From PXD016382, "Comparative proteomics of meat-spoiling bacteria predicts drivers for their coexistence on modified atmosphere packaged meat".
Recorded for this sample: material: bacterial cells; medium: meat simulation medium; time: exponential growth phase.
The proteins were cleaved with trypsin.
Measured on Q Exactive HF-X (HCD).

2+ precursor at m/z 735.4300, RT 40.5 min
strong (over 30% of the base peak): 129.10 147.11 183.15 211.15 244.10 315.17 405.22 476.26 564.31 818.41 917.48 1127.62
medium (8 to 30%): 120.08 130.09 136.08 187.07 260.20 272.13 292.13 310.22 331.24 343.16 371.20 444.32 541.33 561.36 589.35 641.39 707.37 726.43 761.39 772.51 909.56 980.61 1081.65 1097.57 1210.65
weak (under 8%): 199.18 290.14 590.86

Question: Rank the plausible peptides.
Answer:
  STTVTAHTNIALIK: 99%

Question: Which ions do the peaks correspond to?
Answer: 129.10: y1-H2O; 130.09: y1-NH3; 147.11: y1; 260.20: y2; 272.13: b3-H2O; 290.14: b3; 371.20: b4-H2O; 444.32: y4; 541.33: y10++; 590.86: y11++; 641.39: y12++; 726.43: precursor-H2O++; 772.51: y7; 909.56: y8; 980.61: y9; 1081.65: y10; 1097.57: b11; 1210.65: b12

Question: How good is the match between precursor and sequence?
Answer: The expected m/z is 735.4197, making the error +13.9 ppm.

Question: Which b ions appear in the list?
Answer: b3, b11 and b12.